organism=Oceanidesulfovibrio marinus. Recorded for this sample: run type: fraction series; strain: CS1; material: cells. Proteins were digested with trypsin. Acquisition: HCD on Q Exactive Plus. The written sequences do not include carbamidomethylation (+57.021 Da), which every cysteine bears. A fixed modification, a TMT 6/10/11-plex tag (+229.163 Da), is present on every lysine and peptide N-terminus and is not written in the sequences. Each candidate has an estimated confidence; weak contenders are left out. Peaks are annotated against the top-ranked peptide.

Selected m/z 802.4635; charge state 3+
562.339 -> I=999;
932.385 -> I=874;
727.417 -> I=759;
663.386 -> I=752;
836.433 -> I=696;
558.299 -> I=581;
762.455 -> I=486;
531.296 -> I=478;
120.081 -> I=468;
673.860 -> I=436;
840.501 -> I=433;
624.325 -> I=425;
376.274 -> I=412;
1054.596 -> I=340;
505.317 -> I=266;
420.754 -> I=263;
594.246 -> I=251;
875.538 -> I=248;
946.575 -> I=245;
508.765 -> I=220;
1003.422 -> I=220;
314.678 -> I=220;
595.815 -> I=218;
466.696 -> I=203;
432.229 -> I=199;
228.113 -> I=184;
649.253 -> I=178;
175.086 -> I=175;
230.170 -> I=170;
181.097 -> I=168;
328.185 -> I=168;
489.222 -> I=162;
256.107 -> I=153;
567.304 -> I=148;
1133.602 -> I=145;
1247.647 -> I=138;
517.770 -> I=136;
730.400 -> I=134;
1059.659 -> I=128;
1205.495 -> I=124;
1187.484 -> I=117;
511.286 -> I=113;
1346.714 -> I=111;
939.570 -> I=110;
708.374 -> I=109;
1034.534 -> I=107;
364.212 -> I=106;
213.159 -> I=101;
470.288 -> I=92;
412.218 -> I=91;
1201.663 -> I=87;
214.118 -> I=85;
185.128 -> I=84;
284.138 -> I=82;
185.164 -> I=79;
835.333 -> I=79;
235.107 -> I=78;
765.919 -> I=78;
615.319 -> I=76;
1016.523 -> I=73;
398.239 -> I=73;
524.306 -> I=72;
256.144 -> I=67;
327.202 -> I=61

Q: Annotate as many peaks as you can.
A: 376.27: y1+, 505.32: y2+, 562.34: y3+, 663.39: y4+, 762.46: y5+, 875.54: y6+, 946.58: y7+, 1059.66: y8+, 708.37: b4+, 836.43: b5+, 1034.53: b7+, 1133.60: b8+, 1247.65: b10+, 1346.71: b11+, 840.50: y15-H2O++, 1016.52: b7-H2O+, 214.12: int VGG, 327.20: int GGVI, 412.22: int PTVGG, 511.29: int PTVGGV, 230.17: intact tag

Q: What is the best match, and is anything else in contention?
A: YVSEQPTVGGVIAIVTGEK
Estimated probability: 0.99

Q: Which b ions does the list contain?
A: b4, b5, b7, b8, b10 and b11.

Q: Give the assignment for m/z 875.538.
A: For m/z 875.538, the assignment is y6+: the last 6 residues (IVTGEK), charge 1+.

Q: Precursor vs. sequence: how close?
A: By calculation the m/z is 802.4613, which means an error of +2.8 ppm.

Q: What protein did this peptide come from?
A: Repeat domain-containing protein (E8L03_12290, A0ABX6NIZ4), residues 443 to 461; it is shared, with other genes numbering 1.